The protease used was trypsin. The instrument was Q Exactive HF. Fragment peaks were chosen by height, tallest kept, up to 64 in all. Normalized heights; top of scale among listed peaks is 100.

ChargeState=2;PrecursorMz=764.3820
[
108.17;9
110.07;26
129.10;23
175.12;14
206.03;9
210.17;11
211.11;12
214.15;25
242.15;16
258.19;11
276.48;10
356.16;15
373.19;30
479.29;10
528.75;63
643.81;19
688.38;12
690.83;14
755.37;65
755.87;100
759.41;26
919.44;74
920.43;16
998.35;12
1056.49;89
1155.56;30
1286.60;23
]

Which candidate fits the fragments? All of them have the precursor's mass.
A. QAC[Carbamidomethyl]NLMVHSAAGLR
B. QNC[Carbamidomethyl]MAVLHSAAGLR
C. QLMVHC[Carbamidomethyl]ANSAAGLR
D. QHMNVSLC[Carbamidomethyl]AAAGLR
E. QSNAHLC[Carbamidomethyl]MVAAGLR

Answer: C
Matched b and y ions by option: 1 for A, 1 for B, 11 for C, 1 for D and 1 for E.

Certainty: 99%
Matched peaks:
- imm(H), 110.07
- y1, 175.12
- a2, 214.15
- b2, 242.15
- b3-NH3, 356.16
- b3, 373.19
- y10^2, 528.75
- y12^2, 643.81
- y7, 688.38
- precursor-H2O^2, 755.37
- precursor-NH3^2, 755.87
- y8, 759.41
- y9, 919.44
- y10, 1056.49
- y11, 1155.56
- y12, 1286.60